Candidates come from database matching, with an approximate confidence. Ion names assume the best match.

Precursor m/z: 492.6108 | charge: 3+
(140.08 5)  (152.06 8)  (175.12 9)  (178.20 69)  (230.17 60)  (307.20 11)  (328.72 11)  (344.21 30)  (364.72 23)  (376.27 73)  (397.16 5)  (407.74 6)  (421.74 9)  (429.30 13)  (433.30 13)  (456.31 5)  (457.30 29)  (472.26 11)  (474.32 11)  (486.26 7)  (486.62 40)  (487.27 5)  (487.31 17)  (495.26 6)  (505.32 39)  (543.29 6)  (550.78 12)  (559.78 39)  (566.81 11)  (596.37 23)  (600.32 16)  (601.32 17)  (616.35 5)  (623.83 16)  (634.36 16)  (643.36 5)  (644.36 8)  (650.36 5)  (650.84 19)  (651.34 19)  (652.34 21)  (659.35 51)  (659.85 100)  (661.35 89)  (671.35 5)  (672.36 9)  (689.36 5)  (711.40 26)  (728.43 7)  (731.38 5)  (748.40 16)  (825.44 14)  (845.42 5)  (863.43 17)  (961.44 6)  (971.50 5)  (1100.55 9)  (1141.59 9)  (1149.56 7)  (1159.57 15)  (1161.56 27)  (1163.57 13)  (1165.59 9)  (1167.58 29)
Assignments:
376.27: y(1)
505.32: y(2)
634.36: y(3)
748.40: y(4)
863.43: y(5)
566.81: y(7)^2+
344.21: b(1)
457.30: b(2)
307.20: b(3)^2+
728.43: b(4)
364.72: b(4)^2+
421.74: b(5)^2+
971.50: b(6)
486.26: b(6)^2+
1100.55: b(7)
550.78: b(7)^2+
487.31: y(2)-H2O
616.35: y(3)-H2O
731.38: y(4)-NH3
845.42: y(5)-H2O
596.37: b(3)-NH3
711.40: b(4)-NH3
825.44: b(5)-NH3
429.30: a(2)
230.17: intact tag
ID: [TMT6plex]-NIRDNEEK[TMT6plex]
Reliability: 99%
PTMs: a TMT 6/10/11-plex tag on the N-terminus and a TMT 6/10/11-plex tag on K8
Formula: C56[13C]8H108N16[15N]2O21
Theoretical neutral mass: 1474.8146 Da
Explained intensity: 39%
Bonds covered: 7 of 7
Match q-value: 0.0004
Residues the ladder does not order: none

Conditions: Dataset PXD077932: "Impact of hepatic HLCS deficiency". The origin of the sample is Mus musculus. Recorded for this sample: run type: fraction series; material: liver; genotype: Hlcs floxed; time: 24 h fasted; tmt mix: eGFP-injected control and iCre-injected Hlcs liver knockout; fraction: 19. Digestion: trypsin. The measurements used Orbitrap Fusion Lumos as the mass spectrometer and HCD for fragmentation.